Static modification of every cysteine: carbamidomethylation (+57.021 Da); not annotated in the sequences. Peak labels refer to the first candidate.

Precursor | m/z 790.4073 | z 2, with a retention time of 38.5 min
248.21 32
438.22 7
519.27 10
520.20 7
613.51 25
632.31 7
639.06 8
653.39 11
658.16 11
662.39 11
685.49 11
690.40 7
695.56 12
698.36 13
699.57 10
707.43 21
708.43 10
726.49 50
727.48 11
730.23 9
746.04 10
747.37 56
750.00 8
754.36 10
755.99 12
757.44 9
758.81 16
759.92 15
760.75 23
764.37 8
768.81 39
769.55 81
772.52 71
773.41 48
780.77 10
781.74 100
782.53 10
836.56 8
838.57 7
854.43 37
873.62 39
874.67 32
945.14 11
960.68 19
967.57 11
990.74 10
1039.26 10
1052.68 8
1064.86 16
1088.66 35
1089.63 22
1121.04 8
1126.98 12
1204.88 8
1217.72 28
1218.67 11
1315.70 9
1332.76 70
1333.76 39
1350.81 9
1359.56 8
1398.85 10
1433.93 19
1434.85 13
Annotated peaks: 248.21 (y2 +TK), 707.43 (y6), 854.43 (y7 +F), 967.57 (y8 +I), 613.51 (b6), 726.49 (b7 +I), 873.62 (b8 +F), 960.68 (b9 +S), 1088.66 (b10 +Q), 1217.72 (b11 +E), 1332.76 (b12 +D), 1433.93 (b13 +T), 690.40 (y6-17), 836.56 (y7-18), 1315.70 (b12-17), 781.74 (precursor-18^2+), 708.43 (y6 M+1), 727.48 (b7 M+1), 1089.63 (b10 M+1), 1218.67 (b11 M+1), 1333.76 (b12 M+1), 1434.85 (b13 M+1)
Call: GTVRQAIFSQEDTK (confidence 0.99)
Molecular formula: C67H110N20O24; Theoretical neutral mass: 1578.8002 Da; Precursor error: -0.1 ppm; Intensity explained: 47%; Cleavages seen: 8 of 13; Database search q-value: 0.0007; Organism: Bacillus subtilis; Order not shown by the fragments: G1-A6

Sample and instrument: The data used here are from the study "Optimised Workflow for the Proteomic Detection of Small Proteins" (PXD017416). Source organism: Bacillus subtilis subsp. subtilis str. 168. Experimental condition: strain: 168 trp+; material: cells; extract: Lys-C digest; method: LTQ Orbitrap Elite, CID. Acquired with CID fragmentation. MS2 resolution: low (0.5 m/z tolerance).